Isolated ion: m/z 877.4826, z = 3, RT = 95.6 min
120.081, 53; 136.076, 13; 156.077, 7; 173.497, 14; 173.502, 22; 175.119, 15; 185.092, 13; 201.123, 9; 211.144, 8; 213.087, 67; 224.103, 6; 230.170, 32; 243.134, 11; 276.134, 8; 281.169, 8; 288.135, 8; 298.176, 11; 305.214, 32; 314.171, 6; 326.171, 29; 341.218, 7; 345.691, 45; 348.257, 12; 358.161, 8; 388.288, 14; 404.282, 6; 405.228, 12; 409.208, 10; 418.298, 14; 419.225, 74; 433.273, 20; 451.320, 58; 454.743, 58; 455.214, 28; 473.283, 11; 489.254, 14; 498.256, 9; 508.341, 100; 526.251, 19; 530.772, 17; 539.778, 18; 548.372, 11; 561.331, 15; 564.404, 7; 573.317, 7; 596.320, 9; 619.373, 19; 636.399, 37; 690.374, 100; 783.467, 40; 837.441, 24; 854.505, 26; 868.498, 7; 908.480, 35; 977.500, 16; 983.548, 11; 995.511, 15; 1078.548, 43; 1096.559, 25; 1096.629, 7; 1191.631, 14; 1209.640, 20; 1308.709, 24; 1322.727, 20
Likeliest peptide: [+304.2071]-QQEFASTLLPDIEAFQGK[+304.2071]
Conf.: 99%
Mods: a TMTpro tag on the N-terminus and a TMTpro tag on K18 | Formula: C107[13C]14H190N24[15N]4O36 | Theoretical neutral mass: 2629.4249 Da | Precursor error: +0.4 ppm | Matched intensity: 65% | Bond coverage: 16 of 17 | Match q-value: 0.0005 | Protein match: DnaJ homolog subfamily C member 16 (Dnajc16, Q5FVM7) | Protein's organism: Rattus norvegicus | Neutral mass: 2629.426 Da
Fragment annotation:
120.081, 53 "F immonium"; 136.076, 13 "unknown"; 156.077, 7 "unknown"; 173.497, 14 "unknown"; 173.502, 22 "unknown"; 175.119, 15 "unknown"; 185.092, 13 "internal-PD-CO"; 201.123, 9 "unknown"; 211.144, 8 "internal-LP"; 213.087, 67 "internal-PD"; 224.103, 6 "unknown"; 230.170, 32 "unknown"; 243.134, 11 "internal-IE"; 276.134, 8 "internal-FQ"; 281.169, 8 "unknown"; 288.135, 8 "unknown"; 298.176, 11 "unknown"; 305.214, 32 "whole tag"; 314.171, 6 "internal-IEA"; 326.171, 29 "internal-LPD"; 341.218, 7 "unknown"; 345.691, 45 "unknown"; 348.257, 12 "unknown"; 358.161, 8 "internal-DIE"; 388.288, 14 "unknown"; 404.282, 6 "unknown"; 405.228, 12 "unknown"; 409.208, 10 "unknown"; 418.298, 14 "unknown"; 419.225, 74 "unknown"; 433.273, 20 "b1"; 451.320, 58 "y1"; 454.743, 58 "unknown"; 455.214, 28 "internal-PDIE"; 473.283, 11 "unknown"; 489.254, 14 "unknown"; 498.256, 9 "unknown"; 508.341, 100 "y2"; 526.251, 19 "internal-PDIEA"; 530.772, 17 "unknown"; 539.778, 18 "unknown"; 548.372, 11 "unknown"; 561.331, 15 "b2"; 564.404, 7 "unknown"; 573.317, 7 "unknown"; 596.320, 9 "unknown"; 619.373, 19 "y3-NH3"; 636.399, 37 "y3"; 690.374, 100 "b3"; 783.467, 40 "y4"; 837.441, 24 "b4"; 854.505, 26 "y5"; 868.498, 7 "unknown"; 908.480, 35 "b5"; 977.500, 16 "b6-H2O"; 983.548, 11 "y6"; 995.511, 15 "b6"; 1078.548, 43 "b7-H2O"; 1096.559, 25 "b7"; 1096.629, 7 "y7"; 1191.631, 14 "b8-H2O"; 1209.640, 20 "b8"; 1308.709, 24 "y9"; 1322.727, 20 "b9"

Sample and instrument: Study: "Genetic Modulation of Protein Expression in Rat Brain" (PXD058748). The analysed material came from Rattus norvegicus. Recorded for this sample: material: whole brain. The protease used was trypsin. The spectra come from Orbitrap Fusion, and fragmentation was by HCD.